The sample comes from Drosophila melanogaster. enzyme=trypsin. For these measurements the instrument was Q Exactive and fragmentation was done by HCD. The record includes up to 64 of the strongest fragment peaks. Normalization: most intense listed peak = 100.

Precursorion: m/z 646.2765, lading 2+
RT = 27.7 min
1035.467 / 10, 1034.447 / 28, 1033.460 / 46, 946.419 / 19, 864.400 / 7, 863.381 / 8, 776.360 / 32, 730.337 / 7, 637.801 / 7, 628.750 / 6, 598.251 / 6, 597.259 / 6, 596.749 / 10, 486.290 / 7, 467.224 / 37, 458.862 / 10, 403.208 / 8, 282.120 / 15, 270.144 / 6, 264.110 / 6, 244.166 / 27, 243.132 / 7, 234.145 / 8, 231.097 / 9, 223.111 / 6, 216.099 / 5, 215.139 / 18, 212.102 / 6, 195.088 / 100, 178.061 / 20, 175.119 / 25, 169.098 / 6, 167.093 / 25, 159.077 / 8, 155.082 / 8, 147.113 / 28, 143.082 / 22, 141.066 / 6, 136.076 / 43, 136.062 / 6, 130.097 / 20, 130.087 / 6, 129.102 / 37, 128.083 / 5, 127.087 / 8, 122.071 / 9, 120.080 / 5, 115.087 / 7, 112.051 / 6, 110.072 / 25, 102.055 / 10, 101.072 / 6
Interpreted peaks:
175.119  y(1) +R
467.224  y(3) +YE
776.360  y(6) +PPD
863.381  y(7) +S
195.088  b(2) +GH
282.120  b(3) +S
1033.460  y(9)-CH4SO
264.110  b(3)-H2O
167.093  a(2)
102.055  imm E
110.072  imm H
136.076  imm Y
Rank 1: GHSM[+15.9949]SPPDYER (90%)
PTMs: oxidation on M4
Molecular formula: C53H78N16O20S
Share of listed intensity explained: 46%
Cleavages seen: 6 of 10
Taxon: Drosophila melanogaster
Residues whose order the peaks leave open: G1-H2, P6-D8, Y9-E10